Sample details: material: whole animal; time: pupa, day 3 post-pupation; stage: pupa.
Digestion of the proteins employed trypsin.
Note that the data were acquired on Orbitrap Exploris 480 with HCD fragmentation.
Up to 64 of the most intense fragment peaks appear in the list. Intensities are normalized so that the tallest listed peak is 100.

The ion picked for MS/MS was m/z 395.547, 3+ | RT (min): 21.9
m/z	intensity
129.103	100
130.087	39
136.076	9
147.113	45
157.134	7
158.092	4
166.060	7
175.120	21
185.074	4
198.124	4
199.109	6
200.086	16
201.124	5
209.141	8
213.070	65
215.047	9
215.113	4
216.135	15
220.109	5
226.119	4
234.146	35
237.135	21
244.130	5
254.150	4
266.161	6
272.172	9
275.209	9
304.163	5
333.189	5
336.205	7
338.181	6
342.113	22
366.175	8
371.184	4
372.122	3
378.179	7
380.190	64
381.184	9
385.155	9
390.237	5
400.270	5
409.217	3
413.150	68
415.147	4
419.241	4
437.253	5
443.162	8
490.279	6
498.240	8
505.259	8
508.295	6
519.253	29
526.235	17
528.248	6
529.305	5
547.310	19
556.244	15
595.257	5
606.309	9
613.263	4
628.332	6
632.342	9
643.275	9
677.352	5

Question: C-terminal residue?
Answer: K, that is, lysine.

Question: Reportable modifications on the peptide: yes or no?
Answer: No modifications to list.

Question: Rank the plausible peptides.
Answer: VHVTAATDDKK - near certain, 99%

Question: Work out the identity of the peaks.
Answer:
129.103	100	y1-18
130.087	39	y1-17
136.076	9	unassigned
147.113	45	y1
157.134	7	unassigned
158.092	4	unassigned
166.060	7	unassigned
175.120	21	unassigned
185.074	4	unassigned
198.124	4	unassigned
199.109	6	unassigned
200.086	16	unassigned
201.124	5	unassigned
209.141	8	a2
213.070	65	unassigned
215.047	9	unassigned
215.113	4	unassigned
216.135	15	unassigned
220.109	5	unassigned
226.119	4	unassigned
234.146	35	unassigned
237.135	21	b2
244.130	5	y4-18(2+)
254.150	4	unassigned
266.161	6	unassigned
272.172	9	unassigned
275.209	9	y2
304.163	5	unassigned
333.189	5	unassigned
336.205	7	b3
338.181	6	int(HVT)
342.113	22	unassigned
366.175	8	unassigned
371.184	4	unassigned
372.122	3	unassigned
378.179	7	unassigned
380.190	64	unassigned
381.184	9	unassigned
385.155	9	unassigned
390.237	5	y3
400.270	5	unassigned
409.217	3	unassigned
413.150	68	unassigned
415.147	4	unassigned
419.241	4	b4-18
437.253	5	b4
443.162	8	unassigned
490.279	6	b5-18
498.240	8	unassigned
505.259	8	y4
508.295	6	b5
519.253	29	unassigned
526.235	17	unassigned
528.248	6	unassigned
529.305	5	unassigned
547.310	19	unassigned
556.244	15	unassigned
595.257	5	unassigned
606.309	9	y5
613.263	4	unassigned
628.332	6	unassigned
632.342	9	unassigned
643.275	9	unassigned
677.352	5	y6

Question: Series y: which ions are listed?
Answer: y1, y2, y3, y4, y5 and y6.

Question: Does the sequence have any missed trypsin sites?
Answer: Missed cleavages: 1; C-terminal to K10.